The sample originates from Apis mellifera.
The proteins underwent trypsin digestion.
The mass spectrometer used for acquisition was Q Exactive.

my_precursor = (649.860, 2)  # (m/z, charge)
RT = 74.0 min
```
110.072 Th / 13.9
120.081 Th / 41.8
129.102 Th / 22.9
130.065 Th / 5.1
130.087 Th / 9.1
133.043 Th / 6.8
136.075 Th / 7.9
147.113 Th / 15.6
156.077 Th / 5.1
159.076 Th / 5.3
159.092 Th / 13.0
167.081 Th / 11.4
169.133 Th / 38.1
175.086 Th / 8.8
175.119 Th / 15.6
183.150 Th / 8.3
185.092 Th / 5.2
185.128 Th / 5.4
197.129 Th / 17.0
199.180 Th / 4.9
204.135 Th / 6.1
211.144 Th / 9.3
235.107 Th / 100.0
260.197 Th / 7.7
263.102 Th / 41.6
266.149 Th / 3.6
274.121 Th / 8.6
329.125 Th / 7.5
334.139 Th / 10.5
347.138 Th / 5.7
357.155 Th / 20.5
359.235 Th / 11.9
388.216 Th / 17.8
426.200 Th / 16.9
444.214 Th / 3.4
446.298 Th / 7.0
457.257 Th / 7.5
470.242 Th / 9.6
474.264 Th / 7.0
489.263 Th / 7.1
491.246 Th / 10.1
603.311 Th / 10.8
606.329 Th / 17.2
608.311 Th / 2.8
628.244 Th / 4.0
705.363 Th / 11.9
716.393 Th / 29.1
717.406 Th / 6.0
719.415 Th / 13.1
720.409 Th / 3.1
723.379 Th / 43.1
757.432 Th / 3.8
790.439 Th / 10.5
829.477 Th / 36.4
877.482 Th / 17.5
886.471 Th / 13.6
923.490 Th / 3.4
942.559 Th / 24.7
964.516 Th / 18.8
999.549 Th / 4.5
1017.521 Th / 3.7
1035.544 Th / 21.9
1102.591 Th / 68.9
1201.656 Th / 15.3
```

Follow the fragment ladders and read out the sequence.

For precursor m/z 649.860 and charge 2+: neutral mass 1297.705 Da.

Reading from the C-terminal end, the y series starts at water plus a proton (19.018):
y1 175.119: +156.101 = R
y3 359.235: +184.116 = possibly A + L/I (order not shown)
y4 474.264: +115.029 = D
y5 603.311: +129.047 = E
y6 716.393: +113.082 = L/I
y7 829.477: +113.084 = L/I
y8 942.559: +113.082 = L/I
y9 1102.591: +160.032 = C(+57.02)
y10 1201.656: +99.065 = V
Between the last y ion and the whole peptide (MH+): 97.06 = P

The b series is read from the N-terminus and starts from a proton (1.007):
b2 197.129: +196.122 = possibly P + V (order not shown)
b3 357.155: +160.026 = C(+57.02)
b4 470.242: +113.087 = L/I

These singly charged ions give only part of the sequence: PVC[Carbamidomethyl]LLLED<184.116>R. Each L may be isoleucine.

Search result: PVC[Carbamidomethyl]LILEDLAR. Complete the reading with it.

184.116 = LA (calculated 184.121)
Total: 1297.706 Da calculated, 1297.705 Da from the precursor.

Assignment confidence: 0.99
Fragment matches: 133.043 (Imm-C(cam)); 169.133 (a2); 175.119 (y1); 197.129 (b2); 357.155 (b3); 359.235 (y3); 470.242 (b4); 474.264 (y4); 603.311 (y5); 716.393 (y6); 829.477 (y7); 942.559 (y8); 1035.544 (b9-H2O); 1102.591 (y9); 1201.656 (y10)